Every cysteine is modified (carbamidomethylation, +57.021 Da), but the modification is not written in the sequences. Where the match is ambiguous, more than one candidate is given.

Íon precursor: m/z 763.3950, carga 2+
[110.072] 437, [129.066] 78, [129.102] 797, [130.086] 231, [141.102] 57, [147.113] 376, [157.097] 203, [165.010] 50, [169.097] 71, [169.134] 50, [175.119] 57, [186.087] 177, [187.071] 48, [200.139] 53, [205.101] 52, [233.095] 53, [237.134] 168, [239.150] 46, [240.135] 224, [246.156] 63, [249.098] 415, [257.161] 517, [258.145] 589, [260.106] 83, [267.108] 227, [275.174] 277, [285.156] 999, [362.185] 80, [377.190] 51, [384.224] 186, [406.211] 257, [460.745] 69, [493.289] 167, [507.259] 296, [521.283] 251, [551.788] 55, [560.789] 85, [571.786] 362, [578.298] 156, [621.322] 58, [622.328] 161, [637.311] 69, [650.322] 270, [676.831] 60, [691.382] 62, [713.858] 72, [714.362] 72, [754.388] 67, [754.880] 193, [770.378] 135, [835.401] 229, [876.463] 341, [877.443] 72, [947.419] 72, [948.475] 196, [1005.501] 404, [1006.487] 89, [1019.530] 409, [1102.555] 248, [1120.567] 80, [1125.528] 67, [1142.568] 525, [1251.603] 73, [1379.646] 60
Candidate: VGQVHEGQLATMQK, very high, 99%
Molecular formula: C64H108N20O21S; Monoisotopic mass: 1524.7719 Da; Precursor mass error: +2.3 ppm; Explained intensity: 88%; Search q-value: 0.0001; Protein match: 50S ribosomal protein L35 (PANT1444_LOCUS186, A0A7S0H8E6); Location: 106-119; Species: Phaeocystis antarctica; Precursor neutral mass: 1524.775 Da
What each peak is:
[110.072] 437 [H immonium], [129.066] 78 [none], [129.102] 797 [a2], [130.086] 231 [y1-NH3], [141.102] 57 [none], [147.113] 376 [y1], [157.097] 203 [b2], [165.010] 50 [none], [169.097] 71 [none], [169.134] 50 [none], [175.119] 57 [none], [186.087] 177 [int. GQ], [187.071] 48 [int. EG], [200.139] 53 [none], [205.101] 52 [int. TM-CO], [233.095] 53 [int. TM], [237.134] 168 [int. VH], [239.150] 46 [none], [240.135] 224 [none], [246.156] 63 [none], [249.098] 415 [int. HE-H2O], [257.161] 517 [a3], [258.145] 589 [y2-NH3], [260.106] 83 [int. MQ], [267.108] 227 [int. HE], [275.174] 277 [y2], [285.156] 999 [b3], [362.185] 80 [none], [377.190] 51 [none], [384.224] 186 [b4], [406.211] 257 [y3], [460.745] 69 [none], [493.289] 167 [a5], [507.259] 296 [y4], [521.283] 251 [b5], [551.788] 55 [b11-H2O^2], [560.789] 85 [b11^2], [571.786] 362 [y10^2], [578.298] 156 [y5], [621.322] 58 [y11^2], [622.328] 161 [a6], [637.311] 69 [none], [650.322] 270 [b6], [676.831] 60 [y12-NH3^2], [691.382] 62 [y6], [713.858] 72 [y13^2], [714.362] 72 [y13^2 13C], [754.388] 67 [precursor-H2O^2], [754.880] 193 [precursor-NH3^2], [770.378] 135 [none], [835.401] 229 [b8], [876.463] 341 [y8], [877.443] 72 [none], [947.419] 72 [none], [948.475] 196 [b9], [1005.501] 404 [y9], [1006.487] 89 [none], [1019.530] 409 [b10], [1102.555] 248 [b11-H2O], [1120.567] 80 [b11], [1125.528] 67 [y10-NH3], [1142.568] 525 [y10], [1251.603] 73 [b12], [1379.646] 60 [none]

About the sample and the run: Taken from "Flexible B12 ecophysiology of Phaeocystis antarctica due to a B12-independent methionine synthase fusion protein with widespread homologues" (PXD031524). organism=Phaeocystis antarctica. Proteins were digested with trypsin. Acquisition was done on Q Exactive.